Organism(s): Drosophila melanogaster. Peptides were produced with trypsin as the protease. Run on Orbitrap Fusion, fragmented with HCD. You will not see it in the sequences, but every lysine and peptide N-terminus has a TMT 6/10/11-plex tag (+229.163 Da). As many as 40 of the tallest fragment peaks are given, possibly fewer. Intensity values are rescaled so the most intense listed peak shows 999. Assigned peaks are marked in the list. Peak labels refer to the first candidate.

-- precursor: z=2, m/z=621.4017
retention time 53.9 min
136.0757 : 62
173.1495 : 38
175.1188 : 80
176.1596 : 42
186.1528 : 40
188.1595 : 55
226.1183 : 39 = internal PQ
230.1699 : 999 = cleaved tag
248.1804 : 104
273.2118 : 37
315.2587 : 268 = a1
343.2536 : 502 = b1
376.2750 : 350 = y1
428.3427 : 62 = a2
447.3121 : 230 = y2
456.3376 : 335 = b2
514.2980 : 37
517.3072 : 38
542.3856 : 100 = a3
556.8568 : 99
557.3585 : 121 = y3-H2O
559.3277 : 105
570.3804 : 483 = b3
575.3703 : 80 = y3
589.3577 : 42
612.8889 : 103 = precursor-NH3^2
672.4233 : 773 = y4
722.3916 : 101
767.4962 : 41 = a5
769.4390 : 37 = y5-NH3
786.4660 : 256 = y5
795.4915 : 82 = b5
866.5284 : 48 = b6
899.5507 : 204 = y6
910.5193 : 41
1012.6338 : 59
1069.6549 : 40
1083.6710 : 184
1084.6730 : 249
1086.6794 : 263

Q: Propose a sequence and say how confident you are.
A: LLNPQAK
Confidence in the match: 99%
Alternative assignments: -

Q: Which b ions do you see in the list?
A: b1, b2, b3, b5 and b6.

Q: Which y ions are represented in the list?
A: y1, y2, y3, y4, y5 and y6.